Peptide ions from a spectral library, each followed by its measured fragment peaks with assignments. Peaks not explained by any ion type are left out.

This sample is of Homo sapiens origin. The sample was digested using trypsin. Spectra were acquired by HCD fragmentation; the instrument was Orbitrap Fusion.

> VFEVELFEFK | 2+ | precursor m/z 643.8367
mz:120.0808 i:12 ion:imm(F), mz:147.1127 i:4 ion:y1, mz:219.1493 i:61 ion:a2, mz:247.1442 i:51 ion:b2, mz:277.1185 i:5 ion:int. FE, mz:294.1812 i:7 ion:y2, mz:376.1867 i:28 ion:b3, mz:423.2248 i:7 ion:y3
mz:447.2615 i:3 ion:a4, mz:475.2556 i:9 ion:b4, mz:520.7686 i:3 ion:y8^2, mz:570.2927 i:14 ion:y4, mz:594.3036 i:14 ion:y9^2, mz:604.2983 i:6 ion:b5, mz:683.3769 i:13 ion:y5, mz:717.3814 i:6 ion:b6
mz:812.4190 i:35 ion:y6, mz:911.4880 i:45 ion:y7, mz:1022.5184 i:4 ion:y8-18, mz:1040.5311 i:100 ion:y8, mz:1187.5986 i:17 ion:y9
Est. probability: 99%